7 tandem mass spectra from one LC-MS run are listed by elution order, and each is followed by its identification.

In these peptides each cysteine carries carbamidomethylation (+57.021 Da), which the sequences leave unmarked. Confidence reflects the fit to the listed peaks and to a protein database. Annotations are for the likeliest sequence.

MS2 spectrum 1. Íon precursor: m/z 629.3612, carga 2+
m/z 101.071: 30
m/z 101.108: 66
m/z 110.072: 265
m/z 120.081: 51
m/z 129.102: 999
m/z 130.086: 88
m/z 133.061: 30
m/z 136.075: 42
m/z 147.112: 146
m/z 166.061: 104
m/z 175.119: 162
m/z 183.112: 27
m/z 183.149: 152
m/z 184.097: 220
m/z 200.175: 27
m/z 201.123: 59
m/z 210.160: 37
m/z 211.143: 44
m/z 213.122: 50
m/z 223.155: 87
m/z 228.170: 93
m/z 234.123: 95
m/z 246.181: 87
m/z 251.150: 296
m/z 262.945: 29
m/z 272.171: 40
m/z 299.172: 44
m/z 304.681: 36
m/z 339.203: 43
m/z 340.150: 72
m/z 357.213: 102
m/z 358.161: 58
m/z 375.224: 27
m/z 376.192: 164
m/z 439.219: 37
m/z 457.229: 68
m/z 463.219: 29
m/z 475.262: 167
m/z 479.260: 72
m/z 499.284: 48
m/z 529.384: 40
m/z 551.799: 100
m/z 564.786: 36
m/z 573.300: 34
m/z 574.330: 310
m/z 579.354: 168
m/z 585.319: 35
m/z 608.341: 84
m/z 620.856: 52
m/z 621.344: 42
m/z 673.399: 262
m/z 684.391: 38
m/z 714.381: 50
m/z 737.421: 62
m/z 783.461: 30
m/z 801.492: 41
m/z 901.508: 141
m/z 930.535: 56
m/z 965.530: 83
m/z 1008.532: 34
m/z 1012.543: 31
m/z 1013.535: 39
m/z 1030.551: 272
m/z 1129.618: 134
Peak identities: a1 101.108 | y1 175.119 | a2 200.175 | b2-H2O 210.160 | b2-NH3 211.143 | b2 228.170 | b3-H2O 339.203 | b3 357.213 | y3 376.192 | int VEK(succ)-H2O 439.219 | int VEK(succ) 457.229 | y4 475.262 | y5 574.330 | b4 585.319 | y6 673.399 | b5 684.391 | b6 783.461 | y7 901.508 | y8-H2O 1012.543 | y8 1030.551 | y9 1129.618
Proposed peptides:
  KVEK(succ)VVVSNR [almost certain, 99%]
Residues the ladder does not order: S8-N9

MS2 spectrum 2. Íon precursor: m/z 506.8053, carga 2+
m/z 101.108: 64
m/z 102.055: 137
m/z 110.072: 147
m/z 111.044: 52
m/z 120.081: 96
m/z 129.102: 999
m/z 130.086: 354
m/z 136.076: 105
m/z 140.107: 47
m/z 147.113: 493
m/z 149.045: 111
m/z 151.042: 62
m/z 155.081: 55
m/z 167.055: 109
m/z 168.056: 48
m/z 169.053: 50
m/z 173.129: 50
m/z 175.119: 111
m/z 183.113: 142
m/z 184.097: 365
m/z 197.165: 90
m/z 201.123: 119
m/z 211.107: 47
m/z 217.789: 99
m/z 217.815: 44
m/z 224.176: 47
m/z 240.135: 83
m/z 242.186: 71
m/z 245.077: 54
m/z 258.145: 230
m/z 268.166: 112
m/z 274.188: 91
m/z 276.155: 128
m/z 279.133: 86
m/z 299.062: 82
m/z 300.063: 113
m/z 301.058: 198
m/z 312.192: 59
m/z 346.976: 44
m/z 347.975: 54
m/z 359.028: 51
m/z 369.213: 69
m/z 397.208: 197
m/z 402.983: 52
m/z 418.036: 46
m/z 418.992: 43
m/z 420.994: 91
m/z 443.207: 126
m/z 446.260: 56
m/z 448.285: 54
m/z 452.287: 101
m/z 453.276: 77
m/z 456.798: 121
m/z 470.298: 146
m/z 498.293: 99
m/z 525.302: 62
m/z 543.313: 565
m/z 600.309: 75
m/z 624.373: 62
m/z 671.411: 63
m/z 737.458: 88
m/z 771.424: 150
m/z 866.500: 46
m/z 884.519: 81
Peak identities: a1 101.108 | immonium E 102.055 | y1-H2O 129.102 | y1-NH3 130.086 | y1 147.113 | b2-H2O 224.176 | b2 242.186 | y2-H2O 258.145 | int PGL 268.166 | y2 276.155 | int PGLE 397.208 | y4 446.260 | b3-H2O 452.287 | b3-NH3 453.276 | b3 470.298 | precursor-NH3(2+) 498.293 | y5-H2O 525.302 | y5 543.313 | b5 624.373 | b6 737.458 | y6 771.424 | b7 866.500 | y7 884.519
Proposed peptides:
  KLK(succ)PGLEK [almost certain, 99%]
Residues the ladder does not order: none

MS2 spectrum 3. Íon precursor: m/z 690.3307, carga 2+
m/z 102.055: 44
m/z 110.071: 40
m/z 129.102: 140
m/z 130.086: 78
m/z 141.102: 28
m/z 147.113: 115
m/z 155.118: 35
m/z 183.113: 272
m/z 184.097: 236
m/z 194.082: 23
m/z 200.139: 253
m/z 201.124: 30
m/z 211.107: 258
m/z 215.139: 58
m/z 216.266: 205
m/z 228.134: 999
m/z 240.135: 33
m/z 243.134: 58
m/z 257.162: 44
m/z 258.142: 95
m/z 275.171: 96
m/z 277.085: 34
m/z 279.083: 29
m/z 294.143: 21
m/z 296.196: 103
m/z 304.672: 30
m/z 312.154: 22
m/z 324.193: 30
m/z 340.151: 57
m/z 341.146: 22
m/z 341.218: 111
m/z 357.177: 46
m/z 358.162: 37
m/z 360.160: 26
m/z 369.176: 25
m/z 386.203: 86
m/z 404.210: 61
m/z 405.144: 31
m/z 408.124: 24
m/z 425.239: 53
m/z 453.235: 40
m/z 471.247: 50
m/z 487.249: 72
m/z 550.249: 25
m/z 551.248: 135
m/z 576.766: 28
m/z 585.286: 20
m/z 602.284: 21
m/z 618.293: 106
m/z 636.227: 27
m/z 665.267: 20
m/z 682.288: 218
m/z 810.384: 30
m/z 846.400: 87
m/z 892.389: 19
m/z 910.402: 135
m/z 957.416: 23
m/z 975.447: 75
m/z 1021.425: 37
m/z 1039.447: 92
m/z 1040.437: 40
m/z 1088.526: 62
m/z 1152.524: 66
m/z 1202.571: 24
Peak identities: immonium E 102.055 | y1-H2O 129.102 | y1-NH3 130.086 | y1 147.113 | a2 200.139 | b2-NH3 211.107 | int LE-CO 215.139 | b2 228.134 | int LE 243.134 | y2-H2O 257.162 | y2-NH3 258.142 | y2 275.171 | int M(ox)E 277.085 | int MM(ox) 279.083 | b3-NH3 324.193 | int EK(succ)-H2O 340.151 | b3 341.218 | int NLE 357.177 | int EK(succ) 358.162 | int K(succ)M 360.160 | y3-H2O 386.203 | y3 404.210 | int M(ox)EQ 405.144 | int MM(ox)E 408.124 | b4-NH3 453.235 | int LEK(succ) 471.247 | y4-CH4SO 487.249 | y4 551.248 | y8(2+) 576.766 | int NLEK(succ) 585.286 | int LEK(succ)M 602.284 | y5-CH4SO 618.293 | y5-NH3 665.267 | y5 682.288 | y6-CH4SO 846.400 | y6-H2O 892.389 | y6 910.402 | y7-CH4SO 975.447 | y7-H2O 1021.425 | y7 1039.447 | y8-CH4SO 1088.526 | y8 1152.524 | y9-CH4SO 1202.571
Proposed peptides:
  LNLEK(succ)MM(ox)EQK [highly likely, 95%]
Residues the ladder does not order: L1-N2

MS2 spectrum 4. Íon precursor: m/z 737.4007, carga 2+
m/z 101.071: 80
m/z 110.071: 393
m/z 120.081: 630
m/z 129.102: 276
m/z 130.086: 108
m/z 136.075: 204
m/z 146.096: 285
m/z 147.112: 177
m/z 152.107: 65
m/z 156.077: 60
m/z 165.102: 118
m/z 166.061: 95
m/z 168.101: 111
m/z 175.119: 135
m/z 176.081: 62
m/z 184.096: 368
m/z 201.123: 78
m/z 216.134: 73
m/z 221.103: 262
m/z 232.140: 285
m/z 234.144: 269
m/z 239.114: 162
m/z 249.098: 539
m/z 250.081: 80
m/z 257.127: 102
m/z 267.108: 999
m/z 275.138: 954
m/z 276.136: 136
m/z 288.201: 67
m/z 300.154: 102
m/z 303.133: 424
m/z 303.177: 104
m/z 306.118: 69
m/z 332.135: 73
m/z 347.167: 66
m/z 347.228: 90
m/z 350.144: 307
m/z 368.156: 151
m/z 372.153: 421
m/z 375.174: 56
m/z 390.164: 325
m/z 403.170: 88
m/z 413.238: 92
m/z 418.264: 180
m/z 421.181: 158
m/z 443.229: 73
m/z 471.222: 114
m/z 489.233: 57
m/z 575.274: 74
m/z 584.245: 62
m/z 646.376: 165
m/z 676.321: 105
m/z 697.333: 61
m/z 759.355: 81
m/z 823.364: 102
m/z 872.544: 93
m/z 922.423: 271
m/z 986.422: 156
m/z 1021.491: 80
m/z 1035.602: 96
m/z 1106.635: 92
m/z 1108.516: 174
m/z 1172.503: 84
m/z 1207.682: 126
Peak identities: immonium H 110.071 | y1-H2O 129.102 | y1-NH3 130.086 | immonium Y 136.075 | y1 147.112 | y2-H2O 216.134 | y2 234.144 | a2 239.114 | b2-H2O 249.098 | b2 267.108 | y3 347.228 | b3-H2O 350.144 | b3 368.156 | int IK(succ)A 413.238 | y4 418.264 | b4-H2O 421.181 | b5-H2O 584.245 | y5 646.376 | b6-H2O 697.333 | y7 872.544 | y8 1035.602 | y9 1106.635 | y10 1207.682
Proposed peptides:
  EHTAYLIK(succ)ALSK [almost certain, 99%]
Residues the ladder does not order: E1-H2

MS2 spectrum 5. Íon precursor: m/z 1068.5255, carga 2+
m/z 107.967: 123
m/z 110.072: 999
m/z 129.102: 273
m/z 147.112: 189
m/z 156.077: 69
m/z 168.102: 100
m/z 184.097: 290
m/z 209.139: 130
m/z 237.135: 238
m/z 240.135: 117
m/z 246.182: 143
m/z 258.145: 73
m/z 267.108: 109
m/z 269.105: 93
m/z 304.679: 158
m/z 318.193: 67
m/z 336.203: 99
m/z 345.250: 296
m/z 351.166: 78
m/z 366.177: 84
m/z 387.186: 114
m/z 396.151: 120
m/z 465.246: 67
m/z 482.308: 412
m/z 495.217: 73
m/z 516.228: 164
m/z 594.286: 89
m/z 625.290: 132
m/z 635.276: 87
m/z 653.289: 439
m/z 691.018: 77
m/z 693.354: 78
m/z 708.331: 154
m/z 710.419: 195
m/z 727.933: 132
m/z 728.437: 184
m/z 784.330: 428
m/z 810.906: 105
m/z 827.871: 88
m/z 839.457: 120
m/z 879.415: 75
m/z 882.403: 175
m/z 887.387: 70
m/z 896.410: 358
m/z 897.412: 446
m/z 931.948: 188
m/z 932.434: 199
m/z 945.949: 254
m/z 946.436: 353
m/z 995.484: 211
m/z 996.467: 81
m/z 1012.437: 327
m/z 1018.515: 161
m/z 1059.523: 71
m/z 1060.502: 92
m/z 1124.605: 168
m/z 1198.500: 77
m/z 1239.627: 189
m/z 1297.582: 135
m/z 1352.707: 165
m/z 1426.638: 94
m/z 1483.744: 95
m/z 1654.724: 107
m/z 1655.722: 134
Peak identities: immonium H 110.072 | y1-H2O 129.102 | y1 147.112 | int HV-CO 209.139 | int HV 237.135 | b2-H2O 240.135 | y2 246.182 | b2 258.145 | int EH 267.108 | int HM 269.105 | int HVV 336.203 | y3 345.250 | int K(succ)H 366.177 | b3 387.186 | int EEH 396.151 | int K(succ)HV 465.246 | y4 482.308 | int EK(succ)H 495.217 | b4 516.228 | int VEK(succ)H 594.286 | a5 625.290 | b5-H2O 635.276 | b5 653.289 | y5 710.419 | b6 784.330 | y12(2+) 810.906 | b12(2+) 827.871 | y6 839.457 | b7-H2O 879.415 | b13-H2O(2+) 887.387 | b13(2+) 896.410 | b7 897.412 | b14(2+) 945.949 | b15(2+) 995.484 | b8 1012.437 | precursor-H2O(2+) 1059.523 | y8 1124.605 | b9 1198.500 | y9 1239.627 | b10 1297.582 | y10 1352.707 | b11 1426.638 | y11 1483.744 | b12 1654.724 | b12 13C 1655.722
Proposed peptides:
  KEEEHMIDWVEK(succ)HVVK [almost certain, 99%]
Residues the ladder does not order: K1-E2

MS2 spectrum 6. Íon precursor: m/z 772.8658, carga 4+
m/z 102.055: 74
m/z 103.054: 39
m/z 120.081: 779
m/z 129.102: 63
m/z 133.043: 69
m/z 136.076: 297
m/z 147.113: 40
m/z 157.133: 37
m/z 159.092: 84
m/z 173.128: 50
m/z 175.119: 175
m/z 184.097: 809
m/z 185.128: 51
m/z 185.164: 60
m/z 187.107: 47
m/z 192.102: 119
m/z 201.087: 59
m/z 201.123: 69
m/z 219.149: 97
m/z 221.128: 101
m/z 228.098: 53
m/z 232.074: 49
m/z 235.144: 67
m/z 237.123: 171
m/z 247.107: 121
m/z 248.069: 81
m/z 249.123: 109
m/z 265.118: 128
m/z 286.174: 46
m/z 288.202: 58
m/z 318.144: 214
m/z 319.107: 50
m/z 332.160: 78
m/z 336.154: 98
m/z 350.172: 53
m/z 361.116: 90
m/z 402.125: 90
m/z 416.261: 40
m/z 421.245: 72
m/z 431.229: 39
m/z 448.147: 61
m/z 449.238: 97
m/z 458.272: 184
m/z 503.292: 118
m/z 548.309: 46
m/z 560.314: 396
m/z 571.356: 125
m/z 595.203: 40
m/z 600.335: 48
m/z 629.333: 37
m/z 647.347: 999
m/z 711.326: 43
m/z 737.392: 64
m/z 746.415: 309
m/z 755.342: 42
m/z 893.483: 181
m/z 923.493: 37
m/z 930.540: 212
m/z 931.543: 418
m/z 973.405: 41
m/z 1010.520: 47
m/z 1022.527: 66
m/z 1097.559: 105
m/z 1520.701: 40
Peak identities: immonium E 102.055 | immonium F 120.081 | immonium C(cam) 133.043 | immonium Y 136.076 | int AL-CO 157.133 | y1 175.119 | int AL 185.128 | int VS 187.107 | int AE 201.087 | int CA 232.074 | a2 237.123 | b2-H2O 247.107 | int SC 248.069 | b2 265.118 | int TAL 286.174 | y2 288.202 | b3-H2O 318.144 | int SCA 319.107 | b3 336.154 | int CAE 361.116 | y3 416.261 | a4 421.245 | b4-H2O 431.229 | int SCAE 448.147 | b4 449.238 | y4 503.292 | b5 548.309 | y5 560.314 | y6-H2O 629.333 | y6 647.347 | b12(2+) 711.326 | y7 746.415 | y8 893.483 | y9 1022.527 | b13 1520.701
Proposed peptides:
  YTALVDQEEKEDVK(succ)SCAEFVSGSQLR [highly likely, 95%]
Residues the ladder does not order: Y1-T2, D6-D12, K14-A17

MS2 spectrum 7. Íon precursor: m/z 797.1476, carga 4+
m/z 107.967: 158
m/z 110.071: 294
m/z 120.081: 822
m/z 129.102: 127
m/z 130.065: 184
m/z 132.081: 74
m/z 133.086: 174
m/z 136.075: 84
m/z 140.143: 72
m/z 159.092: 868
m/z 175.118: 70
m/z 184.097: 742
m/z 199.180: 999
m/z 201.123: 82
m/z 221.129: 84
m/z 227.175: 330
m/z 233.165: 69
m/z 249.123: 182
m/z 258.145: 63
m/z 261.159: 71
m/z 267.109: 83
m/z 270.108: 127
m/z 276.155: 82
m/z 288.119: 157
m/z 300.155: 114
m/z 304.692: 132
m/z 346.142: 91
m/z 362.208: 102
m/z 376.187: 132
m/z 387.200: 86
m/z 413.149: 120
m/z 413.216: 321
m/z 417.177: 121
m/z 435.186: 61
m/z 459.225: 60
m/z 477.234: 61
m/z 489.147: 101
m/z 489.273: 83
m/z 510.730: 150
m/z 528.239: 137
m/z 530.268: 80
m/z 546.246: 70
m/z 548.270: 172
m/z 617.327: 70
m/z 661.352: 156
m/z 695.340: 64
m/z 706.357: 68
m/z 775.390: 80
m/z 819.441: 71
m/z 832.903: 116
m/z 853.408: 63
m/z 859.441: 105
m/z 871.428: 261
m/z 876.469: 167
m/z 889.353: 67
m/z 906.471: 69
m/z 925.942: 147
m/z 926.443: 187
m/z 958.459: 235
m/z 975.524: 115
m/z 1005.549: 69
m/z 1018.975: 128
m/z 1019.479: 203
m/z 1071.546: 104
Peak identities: immonium H 110.071 | immonium F 120.081 | y1-H2O 129.102 | immonium W 159.092 | a2 199.180 | int LS 201.123 | int TF-CO 221.129 | b2 227.175 | int FL-CO 233.165 | int TF 249.123 | y2-H2O 258.145 | int FL 261.159 | int HE 267.109 | int ADT-H2O 270.108 | y2 276.155 | int ADT 288.119 | int IAD 300.155 | int TFL 362.208 | int FK(succ) 376.187 | y3 413.216 | int ADTF 435.186 | int PFVD 459.225 | int DTFL 477.234 | int LFK(succ) 489.273 | y4 528.239 | b6 661.352 | y13(2+) 775.390 | y14(2+) 832.903 | y7-H2O 853.408 | y7 871.428 | y15(2+) 925.942 | y15(2+) 13C 926.443 | y8 958.459 | y16(2+) 1018.975 | y16(2+) 13C 1019.479 | y9 1071.546
Proposed peptides:
  IIADTFLFK(succ)WWDNLNHLSPFVDHEK [almost certain, 99%]
Residues the ladder does not order: A3-F6, L7-K9, N13-H16, P19-V21, E24-K25

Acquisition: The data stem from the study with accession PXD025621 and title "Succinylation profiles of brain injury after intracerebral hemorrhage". Taxon: Mus musculus. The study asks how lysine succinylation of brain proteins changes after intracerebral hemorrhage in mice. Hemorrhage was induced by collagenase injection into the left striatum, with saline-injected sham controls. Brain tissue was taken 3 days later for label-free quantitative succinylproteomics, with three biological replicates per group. Sample conditions: strain: C57BL/6; material: brain tissue; treatment: sham (saline injection); time: 3 days after surgery; extract: succinyllysine-enriched peptides. Digestion protease: trypsin. Spectra were recorded on Q Exactive HF using HCD fragmentation.